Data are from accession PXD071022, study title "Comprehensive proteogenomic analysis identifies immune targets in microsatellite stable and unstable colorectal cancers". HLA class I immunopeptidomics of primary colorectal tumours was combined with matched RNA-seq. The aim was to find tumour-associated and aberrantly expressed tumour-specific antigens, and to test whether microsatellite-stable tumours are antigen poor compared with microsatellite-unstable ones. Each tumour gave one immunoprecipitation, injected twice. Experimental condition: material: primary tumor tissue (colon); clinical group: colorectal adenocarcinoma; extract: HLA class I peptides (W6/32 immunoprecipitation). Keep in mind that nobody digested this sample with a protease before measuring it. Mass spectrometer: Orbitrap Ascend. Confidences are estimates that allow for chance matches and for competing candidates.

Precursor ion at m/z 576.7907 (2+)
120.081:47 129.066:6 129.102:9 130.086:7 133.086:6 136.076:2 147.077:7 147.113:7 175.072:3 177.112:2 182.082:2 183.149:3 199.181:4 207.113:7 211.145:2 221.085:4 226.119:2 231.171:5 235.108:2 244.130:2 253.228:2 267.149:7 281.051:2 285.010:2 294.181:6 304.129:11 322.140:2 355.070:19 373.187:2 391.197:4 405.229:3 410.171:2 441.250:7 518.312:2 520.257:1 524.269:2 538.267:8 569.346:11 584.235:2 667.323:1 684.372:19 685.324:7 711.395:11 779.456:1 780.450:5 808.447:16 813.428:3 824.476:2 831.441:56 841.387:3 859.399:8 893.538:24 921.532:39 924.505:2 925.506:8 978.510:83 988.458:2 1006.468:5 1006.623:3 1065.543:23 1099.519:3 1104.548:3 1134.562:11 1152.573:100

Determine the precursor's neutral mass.
Taking the proton mass 1.00728 off the m/z and then multiplying by 2 gives 1151.567 Da.

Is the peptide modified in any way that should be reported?
Nope.

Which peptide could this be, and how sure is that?
1. SSFFDKFFK, 0.99

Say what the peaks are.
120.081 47 imm F
129.066 6 n/a
129.102 9 y(1)-H2O
130.086 7 y(1)-NH3
133.086 6 n/a
136.076 2 n/a
147.077 7 a(2)
147.113 7 y(1)
175.072 3 b(2)
177.112 2 n/a
182.082 2 n/a
183.149 3 n/a
199.181 4 n/a
207.113 7 internal SF-CO
211.145 2 n/a
221.085 4 n/a
226.119 2 n/a
231.171 5 n/a
235.108 2 internal SF
244.130 2 internal DK
253.228 2 n/a
267.149 7 n/a
281.051 2 n/a
285.010 2 n/a
294.181 6 y(2)
304.129 11 b(3)-H2O
322.140 2 b(3)
355.070 19 n/a
373.187 2 n/a
391.197 4 internal FDK
405.229 3 n/a
410.171 2 internal FFD
441.250 7 y(3)
518.312 2 n/a
520.257 1 n/a
524.269 2 y(8)-H2O++
538.267 8 internal FFDK
569.346 11 y(4)
584.235 2 b(5)
667.323 1 n/a
684.372 19 y(5)
685.324 7 n/a
711.395 11 n/a
779.456 1 n/a
780.450 5 n/a
808.447 16 n/a
813.428 3 y(6)-H2O
824.476 2 n/a
831.441 56 y(6)
841.387 3 b(7)-H2O
859.399 8 b(7)
893.538 24 n/a
921.532 39 n/a
924.505 2 n/a
925.506 8 n/a
978.510 83 y(7)
988.458 2 b(8)-H2O
1006.468 5 b(8)
1006.623 3 n/a
1065.543 23 y(8)
1099.519 3 n/a
1104.548 3 n/a
1134.562 11 n/a
1152.573 100 precursor

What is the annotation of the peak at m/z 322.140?
The peak at m/z 322.140 belongs to b(3), i.e. the first 3 residues (SSF), charge 1+.

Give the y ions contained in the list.
y1, y2, y3, y4, y5, y6, y7 and y8.

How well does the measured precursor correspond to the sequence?
The calculated m/z equals 576.7898; accordingly, the error equals +1.5 ppm.